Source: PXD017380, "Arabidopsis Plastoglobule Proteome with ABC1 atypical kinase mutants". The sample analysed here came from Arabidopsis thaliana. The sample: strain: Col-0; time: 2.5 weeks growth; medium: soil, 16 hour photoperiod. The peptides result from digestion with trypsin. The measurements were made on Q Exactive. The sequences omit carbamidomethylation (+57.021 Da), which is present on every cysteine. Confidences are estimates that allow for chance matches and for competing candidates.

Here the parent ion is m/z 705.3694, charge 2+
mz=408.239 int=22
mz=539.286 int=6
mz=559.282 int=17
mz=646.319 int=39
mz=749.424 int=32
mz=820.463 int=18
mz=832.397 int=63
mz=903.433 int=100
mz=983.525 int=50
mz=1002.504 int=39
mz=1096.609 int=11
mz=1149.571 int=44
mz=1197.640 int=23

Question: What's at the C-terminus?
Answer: It is arginine (R).

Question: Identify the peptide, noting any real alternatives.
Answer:
#1 IFFVAWSPDTAR [99%]

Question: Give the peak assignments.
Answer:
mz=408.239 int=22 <?>
mz=539.286 int=6 <?>
mz=559.282 int=17 <y5>
mz=646.319 int=39 <y6>
mz=749.424 int=32 <?>
mz=820.463 int=18 <?>
mz=832.397 int=63 <y7>
mz=903.433 int=100 <y8>
mz=983.525 int=50 <?>
mz=1002.504 int=39 <y9>
mz=1096.609 int=11 <?>
mz=1149.571 int=44 <y10>
mz=1197.640 int=23 <?>

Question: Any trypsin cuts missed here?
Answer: No missed cleavages.